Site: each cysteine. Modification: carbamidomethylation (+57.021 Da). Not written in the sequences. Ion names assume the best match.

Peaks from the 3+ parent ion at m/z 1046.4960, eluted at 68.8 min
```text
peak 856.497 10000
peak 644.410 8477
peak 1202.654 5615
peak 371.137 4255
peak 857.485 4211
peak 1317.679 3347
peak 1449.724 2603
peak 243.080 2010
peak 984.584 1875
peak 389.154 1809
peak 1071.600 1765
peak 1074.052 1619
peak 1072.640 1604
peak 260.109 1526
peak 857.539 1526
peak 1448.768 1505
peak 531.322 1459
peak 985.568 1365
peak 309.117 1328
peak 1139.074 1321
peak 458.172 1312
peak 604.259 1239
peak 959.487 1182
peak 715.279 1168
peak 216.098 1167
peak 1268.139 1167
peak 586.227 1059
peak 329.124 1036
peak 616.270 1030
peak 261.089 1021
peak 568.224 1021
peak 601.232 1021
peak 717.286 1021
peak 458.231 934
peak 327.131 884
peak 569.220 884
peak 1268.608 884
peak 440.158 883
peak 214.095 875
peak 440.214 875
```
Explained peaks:
216.10 → int. QS
243.08 → b_2-H2O
261.09 → b_2
371.14 → b_3-H2O
389.15 → b_3
458.17 → b_4-H2O
531.32 → y_5
586.23 → b_5-H2O
644.41 → y_6
856.50 → y_8
984.58 → y_9
1071.60 → y_10
1202.65 → y_11
1317.68 → y_12
Interpretation: EMQSQMQETQVQIQMDMSKPDLTAALR (very likely)
Elemental formula: C128H217N37O46S4
Calculated monoisotopic mass: 3136.4661 Da
Mass error: +0.0 ppm
Bond coverage: 9 of 26
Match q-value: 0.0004
Neutral mass: 3136.466 Da
Residues whose order the peaks leave open: E1-M2, S4-M15, P20-D21, T23-R27

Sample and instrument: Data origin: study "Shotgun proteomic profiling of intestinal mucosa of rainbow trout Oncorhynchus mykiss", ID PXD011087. Sample origin: Oncorhynchus mykiss. Rainbow trout were bath-exposed to Yersinia ruckeri biotype 1 (CSF007-82) or biotype 2 (A7959-11), or mock-exposed to sterile broth, and the posterior intestinal mucosa was sampled to profile proteome changes. Pools of three fish form three biological replicates per group; these runs are the information-dependent acquisition runs at 3 days post exposure. Sample conditions: material: posterior intestinal mucosa; treatment: mock exposure (sterile tryptic soya broth); time: 3 days post exposure; extract: FASP tryptic digest. The peptides come from proteins digested with trypsin. Data were collected on TripleTOF 5600.